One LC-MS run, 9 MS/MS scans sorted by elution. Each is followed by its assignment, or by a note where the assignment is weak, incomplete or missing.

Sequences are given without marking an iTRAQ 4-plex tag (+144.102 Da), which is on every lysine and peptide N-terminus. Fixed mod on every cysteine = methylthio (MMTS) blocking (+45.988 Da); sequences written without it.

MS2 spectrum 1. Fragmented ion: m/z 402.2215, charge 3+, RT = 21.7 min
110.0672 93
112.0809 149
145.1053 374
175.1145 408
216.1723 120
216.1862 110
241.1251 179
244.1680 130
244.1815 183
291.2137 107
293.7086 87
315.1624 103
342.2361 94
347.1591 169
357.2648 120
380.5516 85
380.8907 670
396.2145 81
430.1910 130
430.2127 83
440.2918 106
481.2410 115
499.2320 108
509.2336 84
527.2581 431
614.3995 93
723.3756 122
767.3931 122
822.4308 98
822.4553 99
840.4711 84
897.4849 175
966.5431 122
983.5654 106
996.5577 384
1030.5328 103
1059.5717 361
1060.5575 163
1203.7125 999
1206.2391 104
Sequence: VLTRPM[Oxidation]GDR
Confidence: 0.40
Ion assignments: 175.1145 y1 | 244.1815 b1 | 897.4849 b7-18 | 347.1591 y3 | 357.2648 b2 | 481.2410 y8^2 | 216.1862 a1 | 440.2918 b3-18 | 1030.5328 b8 | 614.3995 b4 | 840.4711 b6-18 | 396.2145 precursor-18^3

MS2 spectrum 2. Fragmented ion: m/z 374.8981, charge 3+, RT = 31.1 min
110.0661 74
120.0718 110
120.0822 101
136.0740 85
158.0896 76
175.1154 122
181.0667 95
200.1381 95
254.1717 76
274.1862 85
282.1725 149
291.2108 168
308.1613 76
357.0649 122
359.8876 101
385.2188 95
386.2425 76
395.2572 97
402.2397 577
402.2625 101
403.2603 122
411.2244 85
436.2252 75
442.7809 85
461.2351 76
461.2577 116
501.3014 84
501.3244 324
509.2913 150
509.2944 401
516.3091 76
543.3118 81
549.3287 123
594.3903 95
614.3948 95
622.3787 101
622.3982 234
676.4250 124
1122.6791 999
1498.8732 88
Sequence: HINLVNLR
Confidence: 0.70
Ion assignments: 1122.6791 precursor | 402.2397 y3 | 509.2944 b3 | 282.1725 b1 | 622.3787 b4 | 395.2572 b2 | 385.2188 y3-17 | 614.3948 y5 | 158.0896 y1-17 | 254.1717 a1

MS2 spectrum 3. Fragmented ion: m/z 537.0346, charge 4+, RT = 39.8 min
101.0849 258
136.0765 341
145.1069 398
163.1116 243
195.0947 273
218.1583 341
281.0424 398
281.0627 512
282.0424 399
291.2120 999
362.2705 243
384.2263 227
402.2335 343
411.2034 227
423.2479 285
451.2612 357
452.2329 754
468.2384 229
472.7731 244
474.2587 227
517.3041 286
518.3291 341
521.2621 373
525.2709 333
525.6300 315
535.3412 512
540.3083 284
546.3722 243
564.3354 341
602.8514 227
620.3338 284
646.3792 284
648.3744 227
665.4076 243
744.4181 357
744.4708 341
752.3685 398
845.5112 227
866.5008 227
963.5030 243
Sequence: no reliable match

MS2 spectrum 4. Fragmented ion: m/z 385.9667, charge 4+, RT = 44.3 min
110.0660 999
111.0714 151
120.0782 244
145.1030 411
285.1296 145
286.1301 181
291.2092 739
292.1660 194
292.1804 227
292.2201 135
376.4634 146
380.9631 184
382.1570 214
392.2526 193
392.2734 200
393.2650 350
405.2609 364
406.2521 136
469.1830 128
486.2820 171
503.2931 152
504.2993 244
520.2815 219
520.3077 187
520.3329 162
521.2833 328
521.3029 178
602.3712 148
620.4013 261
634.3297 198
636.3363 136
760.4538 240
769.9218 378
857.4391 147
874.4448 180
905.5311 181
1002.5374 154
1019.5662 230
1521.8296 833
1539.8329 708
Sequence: no confident match

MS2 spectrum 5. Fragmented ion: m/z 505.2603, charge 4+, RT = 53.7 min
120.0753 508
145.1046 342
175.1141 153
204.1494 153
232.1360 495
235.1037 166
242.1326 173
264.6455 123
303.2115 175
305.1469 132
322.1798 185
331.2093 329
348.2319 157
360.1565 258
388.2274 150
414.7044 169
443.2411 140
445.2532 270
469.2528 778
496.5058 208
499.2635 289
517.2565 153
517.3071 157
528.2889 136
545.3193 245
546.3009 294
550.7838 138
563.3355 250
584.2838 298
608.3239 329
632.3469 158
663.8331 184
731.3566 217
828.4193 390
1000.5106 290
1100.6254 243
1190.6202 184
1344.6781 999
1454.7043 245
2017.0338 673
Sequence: no peptide assigned

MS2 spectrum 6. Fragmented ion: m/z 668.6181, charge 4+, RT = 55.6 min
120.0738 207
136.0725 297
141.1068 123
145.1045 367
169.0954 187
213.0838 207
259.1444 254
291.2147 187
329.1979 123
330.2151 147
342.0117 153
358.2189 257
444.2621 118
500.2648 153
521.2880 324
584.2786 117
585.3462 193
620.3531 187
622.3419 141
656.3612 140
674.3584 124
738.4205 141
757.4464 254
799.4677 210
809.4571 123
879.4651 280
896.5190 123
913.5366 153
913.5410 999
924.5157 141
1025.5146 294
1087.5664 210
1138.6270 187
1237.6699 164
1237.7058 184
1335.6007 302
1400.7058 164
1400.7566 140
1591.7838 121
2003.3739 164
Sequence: no peptide assigned

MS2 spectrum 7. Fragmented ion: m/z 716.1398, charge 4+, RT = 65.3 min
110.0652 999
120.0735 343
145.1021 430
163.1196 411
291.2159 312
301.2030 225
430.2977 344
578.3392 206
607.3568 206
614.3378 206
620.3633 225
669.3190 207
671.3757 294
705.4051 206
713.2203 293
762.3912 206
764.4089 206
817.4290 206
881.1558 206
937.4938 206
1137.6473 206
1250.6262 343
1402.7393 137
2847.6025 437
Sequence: unidentified

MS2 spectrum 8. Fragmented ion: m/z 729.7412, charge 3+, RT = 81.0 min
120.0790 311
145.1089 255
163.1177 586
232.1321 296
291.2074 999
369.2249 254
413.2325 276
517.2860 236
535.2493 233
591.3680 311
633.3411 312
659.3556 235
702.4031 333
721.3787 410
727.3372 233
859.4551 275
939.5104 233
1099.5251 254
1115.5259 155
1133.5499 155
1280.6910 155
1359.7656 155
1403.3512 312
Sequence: unidentified

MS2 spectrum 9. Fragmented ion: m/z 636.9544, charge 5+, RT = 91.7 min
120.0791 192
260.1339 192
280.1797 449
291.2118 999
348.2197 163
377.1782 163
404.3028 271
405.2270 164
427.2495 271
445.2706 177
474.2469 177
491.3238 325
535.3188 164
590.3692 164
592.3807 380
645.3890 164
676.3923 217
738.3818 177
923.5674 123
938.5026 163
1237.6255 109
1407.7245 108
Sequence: no peptide assigned

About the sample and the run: Sample species: Arabidopsis thaliana. Sample details: material: root; fraction: SCX fraction 48. Protein cleavage by trypsin. MS instrument: TripleTOF 5600.